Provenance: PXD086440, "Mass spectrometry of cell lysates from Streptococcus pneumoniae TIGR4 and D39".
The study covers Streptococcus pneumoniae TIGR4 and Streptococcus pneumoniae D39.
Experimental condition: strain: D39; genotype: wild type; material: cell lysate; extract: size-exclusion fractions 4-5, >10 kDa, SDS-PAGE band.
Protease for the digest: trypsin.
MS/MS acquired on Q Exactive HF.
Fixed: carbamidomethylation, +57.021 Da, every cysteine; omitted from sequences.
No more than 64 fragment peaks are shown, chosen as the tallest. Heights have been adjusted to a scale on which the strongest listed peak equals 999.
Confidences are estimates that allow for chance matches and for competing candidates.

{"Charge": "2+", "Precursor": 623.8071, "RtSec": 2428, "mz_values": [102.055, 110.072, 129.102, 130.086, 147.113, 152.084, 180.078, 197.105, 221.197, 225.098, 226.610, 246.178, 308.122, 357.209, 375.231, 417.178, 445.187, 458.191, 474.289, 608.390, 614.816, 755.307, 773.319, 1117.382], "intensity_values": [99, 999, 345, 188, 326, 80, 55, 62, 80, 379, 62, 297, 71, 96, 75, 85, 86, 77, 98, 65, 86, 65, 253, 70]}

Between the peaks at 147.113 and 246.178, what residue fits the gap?
Subtraction gives 99.065, which matches the residue mass of valine (V) (99.068).

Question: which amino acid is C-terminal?
K, lysine.

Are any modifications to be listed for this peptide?
No modification to report.

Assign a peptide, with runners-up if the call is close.
1. HSGYVNDVEVK, 99%

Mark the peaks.
102.06 E immonium, 110.07 H immonium, 129.10 y1-H2O, 130.09 y1-NH3, 147.11 y1, 197.11 a2, 225.10 b2, 246.18 y2, 308.12 internal SGY, 357.21 y3-H2O, 375.23 y3, 445.19 b4, 458.19 internal NDVE, 474.29 y4, 755.31 b7-H2O, 773.32 b7

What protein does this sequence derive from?
CTP synthase (pyrG, Q8DQY0, Streptococcus pneumoniae), residues 316 to 326.

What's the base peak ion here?
The annotation at m/z 110.072 is H immonium, which stands for the immonium ion of histidine.

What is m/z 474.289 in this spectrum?
Ion: y4. m/z: 474.289. Corresponds to the last 4 residues (VEVK), charge 1+.

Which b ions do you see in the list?
b2, b4 and b7.